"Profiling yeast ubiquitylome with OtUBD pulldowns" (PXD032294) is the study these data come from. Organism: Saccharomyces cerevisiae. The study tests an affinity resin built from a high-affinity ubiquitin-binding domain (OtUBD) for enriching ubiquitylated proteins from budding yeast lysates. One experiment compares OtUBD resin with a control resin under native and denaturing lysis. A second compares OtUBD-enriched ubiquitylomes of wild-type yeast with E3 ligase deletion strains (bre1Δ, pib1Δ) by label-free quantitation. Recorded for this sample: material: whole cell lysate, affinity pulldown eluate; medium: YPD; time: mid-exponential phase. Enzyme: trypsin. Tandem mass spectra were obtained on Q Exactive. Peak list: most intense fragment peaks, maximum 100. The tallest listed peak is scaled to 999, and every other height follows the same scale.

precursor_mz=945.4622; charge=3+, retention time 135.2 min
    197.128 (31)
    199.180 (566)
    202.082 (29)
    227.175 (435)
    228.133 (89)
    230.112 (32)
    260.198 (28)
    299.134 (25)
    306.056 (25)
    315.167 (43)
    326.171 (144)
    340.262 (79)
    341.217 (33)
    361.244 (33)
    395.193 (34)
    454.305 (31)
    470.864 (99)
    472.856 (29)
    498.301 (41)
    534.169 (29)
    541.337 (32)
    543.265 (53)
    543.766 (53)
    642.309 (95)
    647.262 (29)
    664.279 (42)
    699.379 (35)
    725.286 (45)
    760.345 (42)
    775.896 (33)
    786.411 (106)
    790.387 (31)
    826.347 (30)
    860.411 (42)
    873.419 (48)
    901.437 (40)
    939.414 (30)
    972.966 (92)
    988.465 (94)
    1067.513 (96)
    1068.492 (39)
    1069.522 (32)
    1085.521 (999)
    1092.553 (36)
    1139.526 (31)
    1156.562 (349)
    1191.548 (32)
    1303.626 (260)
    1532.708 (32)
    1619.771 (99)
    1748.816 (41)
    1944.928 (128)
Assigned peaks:
197.128: internal PV
199.180: a(2)
202.082: internal NS
227.175: b(2)
228.133: internal LN
230.112: internal TQ
260.198: y(2)
315.167: internal LNS
326.171: internal PVE
340.262: b(3)
341.217: internal ILN
361.244: y(3)
454.305: b(4)
498.301: y(4)
541.337: b(5)
543.265: y(10)(2+)
543.766: y(10)(2+) 13C
642.309: internal PVESTQ
699.379: y(6)
760.345: b(7)-17
786.411: y(7)
873.419: b(8)-17
901.437: y(8)
972.966: y(18)(2+)
988.465: y(9)
1067.513: y(10)-18
1068.492: y(10)-17
1085.521: y(10)
1139.526: y(11)-17
1156.562: y(11)
1303.626: y(12)
1619.771: y(15)
1748.816: y(16)
1944.928: y(18)
Best match: IILNSSC(mmts)LPVESTQFAPSDSNSHTLK
Est. probability: 0.99
Formula: C121H196N32O42S2
Precursor mass error: +0.8 ppm
Explained intensity: 87%
Bond coverage: 17 of 25
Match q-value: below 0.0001
Taxon: Saccharomyces cerevisiae
Observed mass: 2833.365 Da